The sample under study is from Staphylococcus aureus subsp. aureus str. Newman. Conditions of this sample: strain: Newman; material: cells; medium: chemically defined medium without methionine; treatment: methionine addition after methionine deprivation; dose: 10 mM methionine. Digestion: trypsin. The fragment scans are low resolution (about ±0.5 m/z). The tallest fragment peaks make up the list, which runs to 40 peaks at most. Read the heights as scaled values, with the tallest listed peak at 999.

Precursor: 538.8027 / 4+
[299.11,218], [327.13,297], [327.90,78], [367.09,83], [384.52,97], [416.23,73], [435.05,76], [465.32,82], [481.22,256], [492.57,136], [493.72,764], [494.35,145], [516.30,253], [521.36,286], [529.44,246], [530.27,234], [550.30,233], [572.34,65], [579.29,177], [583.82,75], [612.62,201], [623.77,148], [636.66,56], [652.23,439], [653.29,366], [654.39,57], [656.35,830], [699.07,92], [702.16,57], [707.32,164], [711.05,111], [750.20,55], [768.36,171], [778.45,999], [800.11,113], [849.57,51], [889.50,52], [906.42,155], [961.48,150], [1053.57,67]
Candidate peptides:
* ANMTK[Label:13C(6)15N(2)]PVVGFIGGQTAPPGK[Label:13C(6)15N(2)]R[Label:13C(6)15N(4)] (99%)
PTMs: a heavy SILAC label on K5, a heavy SILAC label on K20 and a heavy SILAC label on R21
Molecular formula: C76[13C]18H156N20[15N]8O26S
Intensity explained: 46%
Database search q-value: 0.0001
From protein: Succinate--CoA ligase [ADP-forming] subunit alpha (sucD, P66866)
Order not shown by the fragments: A1-N2, M3-T4, P6-V7, G13-A16, P17-R21
Peak annotations: 299.11 [b3-H2O], 465.32 [y9^2], 493.72 [y10^2], 550.30 [y11^2], 572.34 [y5], 579.29 [y17^3], 583.82 [b11^2], 612.62 [b12^2], 623.77 [y12^2], 652.23 [y13^2], 656.35 [y19^3], 702.16 [y14^2], 750.20 [b7], 800.11 [y16^2], 849.57 [b8], 889.50 [b9-NH3], 906.42 [b9], 1053.57 [b10]